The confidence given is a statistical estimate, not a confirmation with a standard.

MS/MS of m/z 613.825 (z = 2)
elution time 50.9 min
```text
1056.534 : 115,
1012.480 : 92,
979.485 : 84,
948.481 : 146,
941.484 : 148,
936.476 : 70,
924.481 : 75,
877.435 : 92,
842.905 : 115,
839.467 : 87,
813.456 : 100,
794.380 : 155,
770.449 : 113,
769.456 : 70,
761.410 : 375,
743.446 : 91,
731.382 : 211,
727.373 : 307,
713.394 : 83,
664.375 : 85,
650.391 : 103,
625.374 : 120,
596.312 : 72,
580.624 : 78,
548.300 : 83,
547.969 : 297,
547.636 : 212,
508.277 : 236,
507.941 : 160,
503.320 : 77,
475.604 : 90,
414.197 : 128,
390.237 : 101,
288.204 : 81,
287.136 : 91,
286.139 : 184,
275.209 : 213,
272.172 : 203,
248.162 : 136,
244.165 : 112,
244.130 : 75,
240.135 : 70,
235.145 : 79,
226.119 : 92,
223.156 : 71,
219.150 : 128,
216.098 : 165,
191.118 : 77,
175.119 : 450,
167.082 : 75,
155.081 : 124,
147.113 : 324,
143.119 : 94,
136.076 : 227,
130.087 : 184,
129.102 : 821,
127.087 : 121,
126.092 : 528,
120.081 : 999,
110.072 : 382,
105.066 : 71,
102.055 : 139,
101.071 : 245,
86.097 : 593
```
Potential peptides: {"K(+42.01)DQYFLDKK": "90%"}
Monoisotopic mass: 1225.6343 Da; Matched intensity: 44%; Taxon: Homo sapiens; Precursor neutral mass: 1225.635 Da
Assignments: 147.113 (y(1)), 275.209 (y(2)), 390.237 (y(3)), 503.320 (y(4)), 650.391 (y(5)), 813.456 (y(6)), 1056.534 (y(8)), 286.139 (b(2)), 414.197 (b(3)), 129.102 (y(1)-18), 130.087 (y(1)-17), 924.481 (y(7)-17), 143.119 (a(1)), 86.097 (Imm-L/I), 101.071 (Imm-Q), 120.081 (Imm-F), 126.092 (Imm-K(ac)-17), 136.076 (Imm-Y)

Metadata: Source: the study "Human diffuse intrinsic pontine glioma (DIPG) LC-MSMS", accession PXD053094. The sample comes from Homo sapiens. The proteins had been digested by trypsin. Precursors were fragmented using HCD; instrument: Q Exactive HF.